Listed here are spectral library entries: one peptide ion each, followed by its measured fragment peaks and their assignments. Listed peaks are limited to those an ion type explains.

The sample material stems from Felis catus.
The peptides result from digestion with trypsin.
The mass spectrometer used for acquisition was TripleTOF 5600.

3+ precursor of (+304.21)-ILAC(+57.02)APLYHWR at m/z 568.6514
133.0428	20	imm(C(cam))
159.0902	21	imm(W)
175.1166	28	y1+
305.2099	52	intact tag
390.2979	20	a1+
418.2975	100	b1+
436.2398	17	y6++
602.4163	14	b3+
661.3180	34	y4+
757.3796	14	y5-NH3+
871.4485	37	y6+
Chance of being right: 0.95

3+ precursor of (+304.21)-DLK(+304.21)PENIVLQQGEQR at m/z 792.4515
303.1820	26	y2+
305.2162	17	intact tag
323.1374	11	int(PEN-H2O)
341.1464	9	int(PEN)
420.2354	100	b1+
489.2387	22	y4+
505.3309	13	a2+
600.2648	11	y5-NH3+
617.2910	28	y5+
653.3925	34	b6++
728.3300	15	y6-NH3+
745.3632	36	y6+
759.4556	17	b8++
858.4299	37	y7+
965.6271	24	b3+
978.5743	11	y14++
1070.5992	22	y9+
1184.6544	41	y10+
1393.7153	15	y12-NH3+
1410.7135	55	y12+
Chance of being right: 0.99